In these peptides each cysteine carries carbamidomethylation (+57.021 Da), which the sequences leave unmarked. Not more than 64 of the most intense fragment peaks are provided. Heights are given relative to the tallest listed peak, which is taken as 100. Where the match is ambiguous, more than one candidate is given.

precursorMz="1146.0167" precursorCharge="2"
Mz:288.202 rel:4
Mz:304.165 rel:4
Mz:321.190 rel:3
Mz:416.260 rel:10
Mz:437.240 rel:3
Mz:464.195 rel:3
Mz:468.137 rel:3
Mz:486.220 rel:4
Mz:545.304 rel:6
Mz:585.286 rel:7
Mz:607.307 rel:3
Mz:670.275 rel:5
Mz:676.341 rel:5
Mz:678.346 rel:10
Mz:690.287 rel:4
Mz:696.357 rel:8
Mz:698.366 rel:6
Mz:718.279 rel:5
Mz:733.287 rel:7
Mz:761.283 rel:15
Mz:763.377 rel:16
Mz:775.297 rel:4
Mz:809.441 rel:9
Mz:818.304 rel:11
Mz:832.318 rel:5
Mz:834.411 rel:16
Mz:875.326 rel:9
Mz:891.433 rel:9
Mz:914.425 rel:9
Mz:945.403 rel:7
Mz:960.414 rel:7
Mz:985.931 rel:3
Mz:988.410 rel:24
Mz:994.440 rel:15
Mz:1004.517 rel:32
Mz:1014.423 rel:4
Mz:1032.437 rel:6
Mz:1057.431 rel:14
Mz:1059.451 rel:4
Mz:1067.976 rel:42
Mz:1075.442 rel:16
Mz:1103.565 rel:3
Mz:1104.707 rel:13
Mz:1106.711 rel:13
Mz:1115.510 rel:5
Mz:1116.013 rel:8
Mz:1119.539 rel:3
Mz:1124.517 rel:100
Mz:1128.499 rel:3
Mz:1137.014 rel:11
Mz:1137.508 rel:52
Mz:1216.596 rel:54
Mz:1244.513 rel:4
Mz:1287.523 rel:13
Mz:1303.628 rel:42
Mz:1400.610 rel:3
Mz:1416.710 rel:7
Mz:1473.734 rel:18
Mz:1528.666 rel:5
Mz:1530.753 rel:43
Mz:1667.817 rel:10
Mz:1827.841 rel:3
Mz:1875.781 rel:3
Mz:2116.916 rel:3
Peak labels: {"y2 +IR": 288.202, "y3 +Q": 416.260, "y4 +E": 545.304, "y5 +M": 676.341, "y6 +S": 763.377, "y7 +Q": 891.433, "y8 +L": 1004.517, "y9 +D": 1119.539, "y10 +P": 1216.596, "y11 +S": 1303.628, "y12 +L": 1416.710, "y13 +G": 1473.734, "y14 +G": 1530.753, "y15 +H": 1667.817, "y15²⁺": 834.411, "y16 +C": 1827.841, "y16²⁺": 914.425, "y17²⁺ +C": 994.440, "y18²⁺ +F": 1067.976, "b2 +[Carbamyl]-IF": 304.165, "b3 +C": 464.195, "b5 +CH": 761.283, "b6 +G": 818.304, "b7 +G": 875.326, "b8 +L": 988.410, "b9 +S": 1075.442, "b11 +PD": 1287.523, "b12 +L": 1400.610, "b13 +Q": 1528.666, "b16 +SME": 1875.781, "b18 +QI": 2116.916, "y17-NH3²⁺": 985.931, "y18-NH3²⁺": 1059.451, "b9-H2O": 1057.431, "a5": 733.287, "a8": 960.414, "parent-H2O²⁺": 1137.014, "parent-NH3²⁺": 1137.508, "internal-FCC": 468.137}
Shortlist:
1. [Carbamyl]-IFCCHGGLSPDLQSMEQIR 99%
Monoisotopic mass: 2290.0293 Da; Matched intensity: 70%; Neutral mass: 2290.019 Da

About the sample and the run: Source species: Homo sapiens. Sample conditions: strain: BT-474; material: cultured breast cancer cells; extract: full proteome, hydrophilic strong anion exchange fractionation; fraction: 10. Protein digestion was performed with trypsin. Fragmentation used: HCD.